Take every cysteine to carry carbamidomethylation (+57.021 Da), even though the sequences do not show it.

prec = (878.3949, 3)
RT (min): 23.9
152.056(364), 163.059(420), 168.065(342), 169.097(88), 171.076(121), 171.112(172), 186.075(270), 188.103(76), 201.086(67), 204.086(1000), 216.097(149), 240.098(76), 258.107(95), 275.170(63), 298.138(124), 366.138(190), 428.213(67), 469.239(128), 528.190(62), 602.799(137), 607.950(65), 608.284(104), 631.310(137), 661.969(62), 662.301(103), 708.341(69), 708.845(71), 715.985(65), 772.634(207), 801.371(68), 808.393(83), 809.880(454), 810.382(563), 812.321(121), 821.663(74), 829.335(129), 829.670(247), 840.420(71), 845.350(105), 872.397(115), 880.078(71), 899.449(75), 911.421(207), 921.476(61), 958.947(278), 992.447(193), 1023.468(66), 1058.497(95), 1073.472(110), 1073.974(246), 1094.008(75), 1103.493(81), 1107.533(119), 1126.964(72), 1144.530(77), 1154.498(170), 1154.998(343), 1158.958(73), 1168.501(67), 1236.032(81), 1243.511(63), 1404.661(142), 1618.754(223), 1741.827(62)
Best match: VAEQCEPAESQPEALSEKEDVCK
ID confidence: 90%
Mods: only the fixed ones | Elemental formula: C107H173N29O44S2 | Calculated monoisotopic mass: 2632.1633 Da | Bond coverage: 8 of 22 | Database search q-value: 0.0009 | Measured neutral mass: 2632.163 Da | Residues whose order the peaks leave open: V1-A2, E3-Q4, P7-E9, S10-Q11, P12-A14, L15-K18, E19-K23
Ions assigned: y9 = 1107.533, y12 = 1404.661, y14^2+ = 810.382, y17^2+ = 958.947, y18^2+ = 1023.468, y19^2+ = 1103.493, b2 = 171.112, b4 = 428.213, b18^2+ = 992.447, y14-H2O^2+ = 801.371, precursor-H2O^3+ = 872.397, int(EPA) = 298.138

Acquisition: Cleavage enzyme: trypsin. The experiment used HCD for fragmentation.